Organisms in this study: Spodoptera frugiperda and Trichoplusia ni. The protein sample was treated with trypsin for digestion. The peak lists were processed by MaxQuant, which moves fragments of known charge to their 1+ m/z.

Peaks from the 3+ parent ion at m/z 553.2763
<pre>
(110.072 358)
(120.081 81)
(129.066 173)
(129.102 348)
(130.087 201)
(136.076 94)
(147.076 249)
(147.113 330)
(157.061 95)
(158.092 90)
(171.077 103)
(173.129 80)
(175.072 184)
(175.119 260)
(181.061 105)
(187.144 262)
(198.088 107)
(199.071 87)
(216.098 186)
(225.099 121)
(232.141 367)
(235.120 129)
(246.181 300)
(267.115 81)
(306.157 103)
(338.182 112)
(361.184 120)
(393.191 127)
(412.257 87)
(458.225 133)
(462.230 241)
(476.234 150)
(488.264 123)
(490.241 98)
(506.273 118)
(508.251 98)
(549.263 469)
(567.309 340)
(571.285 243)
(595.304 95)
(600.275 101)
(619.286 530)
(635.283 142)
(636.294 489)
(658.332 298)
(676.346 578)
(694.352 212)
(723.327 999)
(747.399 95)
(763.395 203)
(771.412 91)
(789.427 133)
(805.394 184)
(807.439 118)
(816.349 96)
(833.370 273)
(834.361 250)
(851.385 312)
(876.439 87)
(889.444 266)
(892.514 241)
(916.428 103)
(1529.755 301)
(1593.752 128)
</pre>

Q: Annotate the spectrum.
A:
110.072 → immonium H
147.076 → int(SS-CO)
157.061 → int(SS-H2O)
158.092 → y1-NH3
175.072 → int(SS)
175.119 → y1
198.088 → int(QS-H2O)
216.098 → int(QS)
225.099 → int(HS)
232.141 → y2
235.120 → int(PH)
306.157 → b3
338.182 → int(HSI)
361.184 → y3
393.191 → b4
462.230 → y4
488.264 → b5-H2O
506.273 → b5
549.263 → y5
636.294 → y6
676.346 → b7-H2O
694.352 → b7
723.327 → y7
789.427 → b8-H2O
807.439 → b8
833.370 → y8-H2O
834.361 → y8-NH3
851.385 → y8

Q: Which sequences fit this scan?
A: {"APHSISTLQSSSTEGR": "99%"}

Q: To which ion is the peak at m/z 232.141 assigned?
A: mz=232.141; ion=y2; description=the last 2 residues (GR), charge 1+

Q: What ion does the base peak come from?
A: The ion at m/z 723.327 is y7, corresponding to the last 7 residues (SSSTEGR), charge 1+.